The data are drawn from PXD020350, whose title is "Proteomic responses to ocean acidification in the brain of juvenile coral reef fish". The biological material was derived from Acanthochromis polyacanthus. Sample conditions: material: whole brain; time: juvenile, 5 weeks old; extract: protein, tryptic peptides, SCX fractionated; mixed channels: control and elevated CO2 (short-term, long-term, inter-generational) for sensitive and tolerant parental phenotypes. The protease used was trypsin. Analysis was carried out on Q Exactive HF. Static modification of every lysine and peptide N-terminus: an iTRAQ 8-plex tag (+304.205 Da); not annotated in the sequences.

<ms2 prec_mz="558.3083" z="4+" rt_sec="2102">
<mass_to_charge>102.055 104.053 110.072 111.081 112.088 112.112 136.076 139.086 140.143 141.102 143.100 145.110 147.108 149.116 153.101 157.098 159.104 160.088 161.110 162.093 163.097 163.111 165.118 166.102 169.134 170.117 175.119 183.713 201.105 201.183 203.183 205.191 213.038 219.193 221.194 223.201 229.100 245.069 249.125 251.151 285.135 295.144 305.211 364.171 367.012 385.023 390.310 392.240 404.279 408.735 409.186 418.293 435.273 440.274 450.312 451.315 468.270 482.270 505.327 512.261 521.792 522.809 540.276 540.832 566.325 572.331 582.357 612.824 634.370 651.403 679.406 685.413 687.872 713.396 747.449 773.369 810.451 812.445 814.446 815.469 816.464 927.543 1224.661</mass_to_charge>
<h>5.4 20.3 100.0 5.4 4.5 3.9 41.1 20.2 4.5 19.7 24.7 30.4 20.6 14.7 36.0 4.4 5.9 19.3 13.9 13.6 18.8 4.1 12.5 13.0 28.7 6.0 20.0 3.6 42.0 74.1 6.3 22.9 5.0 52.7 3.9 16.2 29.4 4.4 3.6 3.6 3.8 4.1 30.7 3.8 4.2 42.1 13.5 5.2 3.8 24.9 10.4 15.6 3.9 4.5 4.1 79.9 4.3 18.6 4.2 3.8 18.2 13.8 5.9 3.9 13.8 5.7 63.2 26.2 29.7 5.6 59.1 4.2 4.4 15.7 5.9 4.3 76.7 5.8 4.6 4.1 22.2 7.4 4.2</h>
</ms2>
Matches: {"FGGLHFFNPVPMMK": "secure"}
Chemical formula: C92[13C]14H160N24[15N]2O22S2
Theoretical neutral mass: 2229.2052 Da
Mass error: -0.5 ppm
Bond coverage: 9 of 13
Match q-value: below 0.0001
Source protein: Hydroxyacyl-coenzyme A dehydrogenase, mitochondrial (A0A3Q1EVG4)
Protein positions: 161-174
Taxon: Acanthochromis polyacanthus
Residues the ladder does not order: F1-G3, F7-N8, P9-V10
Annotation: 104.053 -> immonium M, 110.072 -> immonium H, 305.211 -> cleaved tag, 408.735 -> b5++, 409.186 -> int FFN, 451.315 -> y1, 482.270 -> b6++, 566.325 -> b3, 582.357 -> y2, 612.824 -> b8++, 679.406 -> b4, 713.396 -> y3, 810.451 -> y4, 816.464 -> b5